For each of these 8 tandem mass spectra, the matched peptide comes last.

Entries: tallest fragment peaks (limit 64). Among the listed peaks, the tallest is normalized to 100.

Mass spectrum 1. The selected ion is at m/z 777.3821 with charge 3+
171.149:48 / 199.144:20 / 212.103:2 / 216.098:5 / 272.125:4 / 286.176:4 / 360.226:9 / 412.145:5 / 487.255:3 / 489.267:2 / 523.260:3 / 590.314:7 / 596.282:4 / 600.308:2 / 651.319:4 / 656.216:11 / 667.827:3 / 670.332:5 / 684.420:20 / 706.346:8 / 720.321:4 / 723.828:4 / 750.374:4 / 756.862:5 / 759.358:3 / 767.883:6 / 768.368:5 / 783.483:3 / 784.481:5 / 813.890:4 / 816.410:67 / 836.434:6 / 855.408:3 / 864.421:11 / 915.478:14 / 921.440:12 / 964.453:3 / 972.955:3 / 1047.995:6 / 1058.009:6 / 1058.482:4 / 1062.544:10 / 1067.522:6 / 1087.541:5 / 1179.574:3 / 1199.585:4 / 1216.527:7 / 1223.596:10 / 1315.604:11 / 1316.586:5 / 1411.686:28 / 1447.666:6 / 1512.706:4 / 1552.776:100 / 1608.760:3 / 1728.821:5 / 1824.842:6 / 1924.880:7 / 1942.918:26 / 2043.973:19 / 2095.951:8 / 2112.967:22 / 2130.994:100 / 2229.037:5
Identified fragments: 360.226 = y4 | 489.267 = y5 +E | 590.314 = y6 +T | 816.410 = y8 +PE | 915.478 = y9 +V | 1062.544 = y10 +F | 600.308 = y11^2 +H | 1411.686 = y13 +PD | 706.346 = y13^2 | 756.862 = y14^2 +T | 813.890 = y15^2 +N | 864.421 = y16^2 +T | 921.440 = y17^2 +N | 1942.918 = y18 +T | 2043.973 = y19 +T | 2130.994 = y20 +S | 199.144 = b2 +VV | 286.176 = b3 +S | 523.260 = y10-NH3^2 | 1608.760 = y15-H2O | 855.408 = y16-H2O^2 | 1824.842 = y17-NH3 | 1924.880 = y18-H2O | 2112.967 = y20-H2O | 171.149 = a2 | 216.098 = internal TN | 596.282 = internal PDHFV
Suggested sequence: VVSTTNTNTPDHFVPETEGGVK selected as M+1 - near certain, 99%
Backbone bonds with an ion: 15 of 21
Neutral mass: 2329.124 Da (M+1 peak)

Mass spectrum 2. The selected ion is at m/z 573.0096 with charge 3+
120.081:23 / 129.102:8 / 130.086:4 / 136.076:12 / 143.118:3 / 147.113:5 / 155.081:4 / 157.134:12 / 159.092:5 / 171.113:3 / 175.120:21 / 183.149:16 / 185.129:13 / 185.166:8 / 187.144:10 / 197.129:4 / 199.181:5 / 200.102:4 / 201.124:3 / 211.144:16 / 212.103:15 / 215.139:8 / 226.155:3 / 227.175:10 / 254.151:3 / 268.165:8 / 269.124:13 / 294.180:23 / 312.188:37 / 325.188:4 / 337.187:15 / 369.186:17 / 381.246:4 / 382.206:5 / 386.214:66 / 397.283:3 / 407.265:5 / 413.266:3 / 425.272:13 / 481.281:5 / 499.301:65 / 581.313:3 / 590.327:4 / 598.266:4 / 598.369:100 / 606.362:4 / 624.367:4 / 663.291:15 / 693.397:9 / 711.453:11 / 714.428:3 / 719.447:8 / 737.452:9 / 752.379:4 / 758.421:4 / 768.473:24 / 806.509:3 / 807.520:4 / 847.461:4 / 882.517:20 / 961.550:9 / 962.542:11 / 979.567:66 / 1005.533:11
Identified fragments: 175.120 = y1 +R | 386.214 = y3 +PN | 499.301 = y4 +L | 598.369 = y5 +V | 711.453 = y6 +L | 768.473 = y7 +G | 882.517 = y8 +N | 979.567 = y9 +P | 185.129 = b2 +LA | 624.367 = b6 | 737.452 = b7 +L | 369.186 = y3-NH3 | 962.542 = y9-NH3 | 606.362 = b6-H2O | 719.447 = b7-H2O | 157.134 = a2 | 143.118 = internal GL-CO | 171.113 = internal GL | 183.149 = internal PL-CO | 187.144 = internal LT-CO | 197.129 = internal LT-H2O | 200.102 = internal AQ | 211.144 = internal PL | 212.103 = internal PN | 215.139 = internal LT | 269.124 = internal PNG | 325.188 = internal LPN | 382.206 = internal LPNG | 481.281 = internal PNGLV
Suggested sequence: LAQPLTLPNGLVLPNR selected as M+1 - near certain, 99%
Backbone bonds with an ion: 10 of 15
Neutral mass: 1716.007 Da (M+1 peak)

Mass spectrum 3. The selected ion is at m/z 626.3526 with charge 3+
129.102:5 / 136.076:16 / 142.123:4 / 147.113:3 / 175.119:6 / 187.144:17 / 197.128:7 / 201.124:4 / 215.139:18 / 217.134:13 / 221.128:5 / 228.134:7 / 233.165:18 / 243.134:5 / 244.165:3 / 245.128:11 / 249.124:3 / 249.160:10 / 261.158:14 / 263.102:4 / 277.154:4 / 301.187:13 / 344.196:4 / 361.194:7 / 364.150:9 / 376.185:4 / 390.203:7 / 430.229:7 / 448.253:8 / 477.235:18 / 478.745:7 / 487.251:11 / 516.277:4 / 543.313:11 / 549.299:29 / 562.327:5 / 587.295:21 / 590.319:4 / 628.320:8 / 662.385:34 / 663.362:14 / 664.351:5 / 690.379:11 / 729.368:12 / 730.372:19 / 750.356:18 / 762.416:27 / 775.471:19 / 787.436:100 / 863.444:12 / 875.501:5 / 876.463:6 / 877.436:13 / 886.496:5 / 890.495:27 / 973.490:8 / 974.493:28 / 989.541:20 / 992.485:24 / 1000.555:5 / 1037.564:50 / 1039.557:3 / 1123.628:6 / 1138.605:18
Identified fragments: 147.113 = y1 +K | 244.165 = y2 +P | 430.229 = y4 +EG | 543.313 = y5 +L | 690.379 = y6 +F | 787.436 = y7 +P | 886.496 = y8 +V | 1000.555 = y9 +N | 549.299 = y16^3 | 301.187 = b3 +KTA | 516.277 = b6 +TGG | 762.416 = b8 +FV | 875.501 = b9 +L | 989.541 = b10 +N | 129.102 = y1-H2O | 221.128 = b5-H2O^2 | 344.196 = internal VPF | 390.203 = internal FLE | 487.251 = internal PFLE
Suggested sequence: KTATGGFVLNVPFLEGPK selected as M+2 - near certain, 99%
Backbone bonds with an ion: 12 of 17
Neutral mass: 1876.036 Da (M+2 peak)

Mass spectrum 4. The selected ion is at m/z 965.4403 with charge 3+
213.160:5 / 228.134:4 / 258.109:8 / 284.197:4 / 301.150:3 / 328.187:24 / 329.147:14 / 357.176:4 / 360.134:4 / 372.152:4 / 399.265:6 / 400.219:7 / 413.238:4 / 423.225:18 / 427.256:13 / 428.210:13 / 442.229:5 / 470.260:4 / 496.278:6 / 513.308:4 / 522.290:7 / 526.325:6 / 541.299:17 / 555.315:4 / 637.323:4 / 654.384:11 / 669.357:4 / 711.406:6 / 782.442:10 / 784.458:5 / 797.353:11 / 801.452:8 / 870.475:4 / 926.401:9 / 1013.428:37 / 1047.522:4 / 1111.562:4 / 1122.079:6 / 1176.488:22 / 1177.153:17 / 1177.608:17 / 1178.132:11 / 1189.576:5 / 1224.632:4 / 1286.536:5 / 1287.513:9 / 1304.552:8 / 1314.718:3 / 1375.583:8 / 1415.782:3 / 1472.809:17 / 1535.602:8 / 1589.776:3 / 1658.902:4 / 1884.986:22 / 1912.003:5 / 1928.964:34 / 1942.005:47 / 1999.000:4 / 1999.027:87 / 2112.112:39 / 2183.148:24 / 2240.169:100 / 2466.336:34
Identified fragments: 423.225 = y3 +FEK | 522.290 = y4 +V | 637.323 = y5 +D | 797.353 = y6 +C[+57.0215] | 926.401 = y7 +E | 1013.428 = y8 +S | 1176.488 = y9 +Y | 1304.552 = y10 +Q | 1375.583 = y11 +A | 1535.602 = y12 +C[+57.0215] | 213.160 = b2 +VL | 328.187 = b3 +D | 427.256 = b4 +V | 526.325 = b5 +V | 654.384 = b6 +Q | 801.452 = b7 +F | 1589.776 = b14 | 1286.536 = y10-H2O | 1287.513 = y10-NH3 | 870.475 = b8-H2O | 301.150 = internal SVN | 360.134 = internal QC[+57.0215]A | 372.152 = internal NEQ | 442.229 = internal DVVQ
Suggested sequence: VLDVVQFSVNEQC[+57.0215]AQYSEC[+57.0215]DVFEK selected as M+1 - near certain, 98%
Backbone bonds with an ion: 16 of 23
Neutral mass: 2893.299 Da (M+1 peak)

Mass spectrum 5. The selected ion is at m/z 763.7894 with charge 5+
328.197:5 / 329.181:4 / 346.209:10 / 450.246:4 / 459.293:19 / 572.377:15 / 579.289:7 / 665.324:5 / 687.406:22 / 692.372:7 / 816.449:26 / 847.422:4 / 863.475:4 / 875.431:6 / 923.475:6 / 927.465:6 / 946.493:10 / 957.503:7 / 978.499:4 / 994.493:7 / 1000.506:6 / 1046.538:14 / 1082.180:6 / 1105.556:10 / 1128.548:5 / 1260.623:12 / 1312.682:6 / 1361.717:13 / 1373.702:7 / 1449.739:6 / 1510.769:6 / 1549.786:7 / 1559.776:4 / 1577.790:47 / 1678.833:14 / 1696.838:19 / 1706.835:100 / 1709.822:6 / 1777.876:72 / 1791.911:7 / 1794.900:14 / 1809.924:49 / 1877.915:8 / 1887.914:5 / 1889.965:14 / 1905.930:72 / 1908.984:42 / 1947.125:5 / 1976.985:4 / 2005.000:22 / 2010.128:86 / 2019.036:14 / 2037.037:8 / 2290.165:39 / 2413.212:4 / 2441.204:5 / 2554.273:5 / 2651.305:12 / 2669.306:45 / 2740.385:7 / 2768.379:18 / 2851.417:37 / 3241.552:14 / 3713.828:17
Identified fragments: 346.209 = y3 +QAK | 459.293 = y4 +L | 572.377 = y5 +L | 687.406 = y6 +D | 816.449 = y7 +E | 1046.538 = y9 +TE | 1260.623 = y11 +DV | 1373.702 = y12 +L | 1510.769 = y13 +H | 1696.838 = y15 +EG | 1809.924 = y16 +I | 1908.984 = y17 +V | 2037.037 = y18 +Q | 450.246 = b5 | 579.289 = b6 +E | 692.372 = b7 +I | 1361.717 = b13 | 1577.790 = b15 +SE | 1706.835 = b16 +E | 1777.876 = b17 +A | 1905.930 = b18 +Q | 2005.000 = b19 +V | 2441.204 = b23 | 2554.273 = b24 +L | 2669.306 = b25 +D | 2768.379 = b26 +V | 923.475 = b26^3 | 328.197 = y3-H2O | 329.181 = y3-NH3 | 1549.786 = y14-H2O | 1678.833 = y15-H2O | 1791.911 = y16-H2O | 2019.036 = y18-H2O | 1559.776 = b15-H2O | 1887.914 = b18-H2O | 994.493 = b19-NH3^2 | 2651.305 = b25-H2O | 2851.417 = b27-H2O | 2413.212 = a23 | 2740.385 = a26
Suggested sequence: VGGVHEIGLDRIDSEEAQVIEGHLDVTEEDLLQAK selected as M+1 - near certain, 99%
Backbone bonds with an ion: 20 of 34
Neutral mass: 3813.911 Da (M+1 peak)

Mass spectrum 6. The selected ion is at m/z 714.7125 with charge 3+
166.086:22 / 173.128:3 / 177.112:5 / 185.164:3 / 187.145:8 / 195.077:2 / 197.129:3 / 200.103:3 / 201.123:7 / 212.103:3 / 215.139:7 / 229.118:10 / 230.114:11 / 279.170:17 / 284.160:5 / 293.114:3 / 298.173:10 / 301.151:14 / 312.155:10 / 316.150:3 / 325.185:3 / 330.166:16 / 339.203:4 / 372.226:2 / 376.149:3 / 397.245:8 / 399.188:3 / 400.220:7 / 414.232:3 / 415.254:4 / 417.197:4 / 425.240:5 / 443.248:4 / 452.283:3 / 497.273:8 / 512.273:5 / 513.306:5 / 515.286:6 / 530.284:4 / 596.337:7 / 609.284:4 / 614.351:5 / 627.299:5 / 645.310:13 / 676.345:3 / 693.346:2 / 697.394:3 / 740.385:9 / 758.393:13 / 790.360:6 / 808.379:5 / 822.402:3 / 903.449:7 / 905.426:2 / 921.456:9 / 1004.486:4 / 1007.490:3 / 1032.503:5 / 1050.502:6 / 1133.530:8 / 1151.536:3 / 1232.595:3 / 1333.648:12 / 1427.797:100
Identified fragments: 166.086 = y1 +F | 279.170 = y2 +I | 229.118 = b2 +LD | 330.166 = b3 +T | 443.248 = b4 +L | 530.284 = b5 +S | 645.310 = b6 +D | 758.393 = b7 +L | 921.456 = b8 +Y | 1050.502 = b9 +E | 1151.536 = b10 +T | 312.155 = b3-H2O | 425.240 = b4-H2O | 512.273 = b5-H2O | 627.299 = b6-H2O | 740.385 = b7-H2O | 903.449 = b8-H2O | 1133.530 = b10-H2O | 1232.595 = b11-H2O | 1333.648 = b12-H2O | 201.123 = a2 | 415.254 = a4 | 301.151 = internal TQA | 316.150 = internal LSD | 400.220 = internal TQAV | 414.232 = internal ITQA | 417.197 = internal DTLS
Suggested sequence: LDTLSDLYETVTITQAVIF - near certain, 99%
Backbone bonds with an ion: 11 of 18
Neutral mass: 2141.116 Da

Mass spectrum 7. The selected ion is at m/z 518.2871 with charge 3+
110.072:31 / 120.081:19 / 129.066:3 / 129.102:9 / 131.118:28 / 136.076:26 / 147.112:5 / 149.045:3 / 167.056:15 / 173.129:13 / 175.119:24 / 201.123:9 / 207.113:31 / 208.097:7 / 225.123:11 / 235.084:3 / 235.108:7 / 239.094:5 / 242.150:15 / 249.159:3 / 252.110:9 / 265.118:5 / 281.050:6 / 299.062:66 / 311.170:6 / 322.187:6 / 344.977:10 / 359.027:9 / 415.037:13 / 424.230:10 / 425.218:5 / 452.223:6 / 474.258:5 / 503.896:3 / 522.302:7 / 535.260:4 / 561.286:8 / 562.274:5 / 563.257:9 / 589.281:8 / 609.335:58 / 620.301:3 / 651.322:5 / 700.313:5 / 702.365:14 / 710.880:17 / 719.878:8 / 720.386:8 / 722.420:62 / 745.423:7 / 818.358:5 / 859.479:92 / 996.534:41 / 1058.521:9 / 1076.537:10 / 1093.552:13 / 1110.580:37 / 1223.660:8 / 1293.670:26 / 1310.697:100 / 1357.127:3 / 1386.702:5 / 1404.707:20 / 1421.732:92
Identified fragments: 175.119 = y1 +R | 322.187 = y2 +F | 522.302 = y4 +SI | 609.335 = y5 +S | 722.420 = y6 +L | 859.479 = y7 +H | 996.534 = y8 +H | 1110.580 = y9 +N | 1223.660 = y10 +I | 1310.697 = y11 +S | 719.878 = y12^2 +Q | 242.150 = b2 +IQ | 1093.552 = y9-NH3 | 1293.670 = y11-NH3 | 1421.732 = y12-NH3 | 710.880 = y12-H2O^2 | 225.123 = b2-NH3 | 311.170 = b3-H2O | 173.129 = internal SI-CO | 201.123 = internal SI | 252.110 = internal NH | 452.223 = internal SINH | 110.072 = immonium H | 120.081 = immonium F
Suggested sequence: IQSINHHLSSIFR selected as M+1 - near certain, 99%
Backbone bonds with an ion: 11 of 12
Neutral mass: 1551.839 Da (M+1 peak)

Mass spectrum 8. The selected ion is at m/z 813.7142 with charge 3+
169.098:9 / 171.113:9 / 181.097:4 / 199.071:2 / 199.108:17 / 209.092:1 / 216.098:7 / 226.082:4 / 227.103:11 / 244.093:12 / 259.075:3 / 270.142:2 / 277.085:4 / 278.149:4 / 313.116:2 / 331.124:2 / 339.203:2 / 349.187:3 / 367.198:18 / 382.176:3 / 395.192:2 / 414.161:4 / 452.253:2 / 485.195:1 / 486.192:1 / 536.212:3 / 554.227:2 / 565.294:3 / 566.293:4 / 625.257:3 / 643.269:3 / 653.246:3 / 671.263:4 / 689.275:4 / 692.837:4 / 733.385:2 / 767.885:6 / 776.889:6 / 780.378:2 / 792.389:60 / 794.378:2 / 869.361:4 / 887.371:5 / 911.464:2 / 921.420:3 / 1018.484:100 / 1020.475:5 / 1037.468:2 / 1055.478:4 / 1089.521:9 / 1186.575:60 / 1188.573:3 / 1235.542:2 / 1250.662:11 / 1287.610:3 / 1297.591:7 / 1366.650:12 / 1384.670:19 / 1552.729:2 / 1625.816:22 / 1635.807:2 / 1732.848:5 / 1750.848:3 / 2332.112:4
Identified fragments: 452.253 = y4 | 566.293 = y5 +N | 792.389 = y7 +PE | 921.420 = y8 +E | 1018.484 = y9 +P | 1089.521 = y10 +A | 1186.575 = y11 +P | 1287.610 = y12 +T | 1384.670 = y13 +P | 692.837 = y13^2 | 776.889 = y15^2 +PA | 1750.848 = y17 +PT | 911.464 = y18^2 +A | 244.093 = b2 +NE | 331.124 = b3 +S | 689.275 = b7 | 887.371 = b9 +PT | 1055.478 = b11 +PA | 1366.650 = y13-H2O | 767.885 = y15-H2O^2 | 1635.807 = y16-H2O | 1732.848 = y17-H2O | 226.082 = b2-H2O | 313.116 = b3-H2O | 414.161 = b4-H2O | 485.195 = b5-H2O | 486.192 = b5-NH3 | 671.263 = b7-H2O | 869.361 = b9-H2O | 1037.468 = b11-H2O | 1235.542 = b13-H2O | 216.098 = a2 | 169.098 = internal AP | 171.113 = internal PT-CO | 181.097 = internal PT-H2O | 199.108 = internal PT | 209.092 = internal PE-H2O | 227.103 = internal PE | 367.198 = internal APTP | 395.192 = internal PAPE | 565.294 = internal PTPAPT
Suggested sequence: NESTAS[+27.9949]APTPAPTPAPEPENTGFK - very likely, 90%
Backbone bonds with an ion: 14 of 23
Neutral mass: 2438.121 Da

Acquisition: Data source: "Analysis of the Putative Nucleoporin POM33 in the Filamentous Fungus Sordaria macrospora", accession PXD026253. The material is from Sordaria macrospora. Protein digestion was performed with trypsin. The instrument in this experiment was Q Exactive HF. The software merged each recognised isotope cluster into one peak at charge 1.